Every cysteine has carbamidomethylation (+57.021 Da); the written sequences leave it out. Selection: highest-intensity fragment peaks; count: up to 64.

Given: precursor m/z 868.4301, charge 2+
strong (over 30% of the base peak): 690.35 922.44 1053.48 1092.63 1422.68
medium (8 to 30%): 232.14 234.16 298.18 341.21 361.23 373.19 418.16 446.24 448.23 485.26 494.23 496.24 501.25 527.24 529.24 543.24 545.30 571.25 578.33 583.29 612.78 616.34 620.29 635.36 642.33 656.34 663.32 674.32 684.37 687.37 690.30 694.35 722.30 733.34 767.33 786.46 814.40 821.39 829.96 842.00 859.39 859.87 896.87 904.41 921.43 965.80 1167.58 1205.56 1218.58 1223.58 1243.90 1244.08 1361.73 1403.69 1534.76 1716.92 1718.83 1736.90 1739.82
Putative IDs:
- SLNPTGLMTMPVGDFR 90%
Elemental formula: C75H122N20O23S2; Intensity explained: 32%; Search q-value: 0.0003; Protein: Leucine rich repeat containing 74A (Lrrc74a, A0A1Y7VMD6); Protein positions: 418-433; Organism: Mus musculus; Observed mass: 1734.846 Da; Residues the ladder does not order: S1-T5, G6-L7, P11-V12, G13-R16
Fragment matches: 494.23 is y4+, 496.24 is b5-NH3+, 527.24 is y9++, 690.35 is y6+, 814.40 is b8+, 821.39 is y7+, 922.44 is y8+, 1053.48 is y9+, 1205.56 is y11-H2O+, 1223.58 is y11+, 1403.69 is y13-H2O+

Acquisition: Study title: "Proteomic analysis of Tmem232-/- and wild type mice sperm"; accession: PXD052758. Species sampled: Mus musculus. Sample details: material: sperm from caudal epididymis; time: 8 weeks old; multiplexed genotypes: Tmem232 knockout and wild type. enzyme=trypsin. Instrument for these spectra: timsTOF Pro. The software merged each recognised isotope cluster into one peak at charge 1.